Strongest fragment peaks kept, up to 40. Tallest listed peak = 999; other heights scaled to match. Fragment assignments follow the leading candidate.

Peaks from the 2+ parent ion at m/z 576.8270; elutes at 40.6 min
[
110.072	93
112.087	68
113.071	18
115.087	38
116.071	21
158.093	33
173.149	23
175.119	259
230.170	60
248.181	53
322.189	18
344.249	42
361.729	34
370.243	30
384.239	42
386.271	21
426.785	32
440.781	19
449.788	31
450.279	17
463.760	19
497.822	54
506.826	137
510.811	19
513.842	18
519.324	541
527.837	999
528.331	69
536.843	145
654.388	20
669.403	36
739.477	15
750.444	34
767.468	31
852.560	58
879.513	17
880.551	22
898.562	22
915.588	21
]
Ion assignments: [(175.119, "y1"), (386.271, "b1"), (158.093, "y1-NH3"), (669.403, "y6-H3PO4"), (654.388, "b4-H3PO4"), (767.468, "b5-H3PO4"), (384.239, "b5-H3PO4^2"), (880.551, "b6-H3PO4"), (440.781, "b6-H3PO4^2"), (527.837, "parent-H3PO4^2"), (112.087, "Imm-R-NH3"), (230.170, "cleaved tag")]
Call: [+229.1629]-RQAS[+79.9663]LIR
Match probability: 99%
Modifications: a TMT 6/10/11-plex tag on the N-terminus and phosphorylation on S4; Molecular formula: C43[13C]4H87N15[15N]O15P; Precursor mass error: +1.3 ppm; Matched intensity: 50%; Cleavages seen: 2 of 6; From protein: RalBP1-associated Eps domain-containing protein 2 (Reps2, Q80XA6); Neutral mass: 1151.639 Da; Stretches of unproven order: Q2-I6

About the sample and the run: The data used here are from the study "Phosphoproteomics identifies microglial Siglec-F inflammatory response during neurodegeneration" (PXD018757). The biological material was derived from Mus musculus. Sample details: method: TMT labelled, phosphopeptide enrichment, LC-MS/MS. Proteins were cut into peptides with trypsin. Fragment ions were generated by HCD.